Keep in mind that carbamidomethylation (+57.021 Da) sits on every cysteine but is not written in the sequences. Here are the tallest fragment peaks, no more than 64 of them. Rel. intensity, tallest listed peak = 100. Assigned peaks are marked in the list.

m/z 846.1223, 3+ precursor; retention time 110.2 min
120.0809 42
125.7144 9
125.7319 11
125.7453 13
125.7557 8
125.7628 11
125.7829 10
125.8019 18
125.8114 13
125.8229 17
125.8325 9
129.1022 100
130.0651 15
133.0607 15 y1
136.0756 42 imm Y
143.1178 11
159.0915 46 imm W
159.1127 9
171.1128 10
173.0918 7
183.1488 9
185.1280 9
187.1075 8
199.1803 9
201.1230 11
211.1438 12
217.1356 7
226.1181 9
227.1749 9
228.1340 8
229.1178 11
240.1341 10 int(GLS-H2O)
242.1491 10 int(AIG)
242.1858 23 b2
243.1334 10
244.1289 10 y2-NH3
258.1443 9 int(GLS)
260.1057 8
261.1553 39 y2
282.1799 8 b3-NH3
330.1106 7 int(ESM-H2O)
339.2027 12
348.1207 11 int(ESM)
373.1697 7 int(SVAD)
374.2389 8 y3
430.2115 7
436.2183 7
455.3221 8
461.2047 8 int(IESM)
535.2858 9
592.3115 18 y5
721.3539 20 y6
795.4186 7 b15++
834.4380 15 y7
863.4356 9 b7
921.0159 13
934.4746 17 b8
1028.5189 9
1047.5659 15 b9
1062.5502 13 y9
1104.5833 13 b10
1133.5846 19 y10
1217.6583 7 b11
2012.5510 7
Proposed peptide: LKGYTNWAIGLSVADLIESMLKN
Match confidence: very strong, 99%
Modified residues: none | Precursor mass error: +1.7 ppm | Share of listed intensity explained: 44% | Bond coverage: 15 of 22

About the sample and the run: This one is from Homo sapiens. The study asks how HSP90 inhibition kills Burkitt lymphoma cells, after a compound screen across 17 Burkitt lymphoma cell lines. Global proteome and phosphotyrosine profiling were done in Burkitt lymphoma lines (Daudi, DG75) treated with an HSP90 inhibitor, and in cells expressing constitutively active TEL-SYK. Experimental condition: material: Burkitt lymphoma cells; extract: whole proteome; method: Q Exactive LC-MS/MS. For these spectra the fragmentation method was HCD.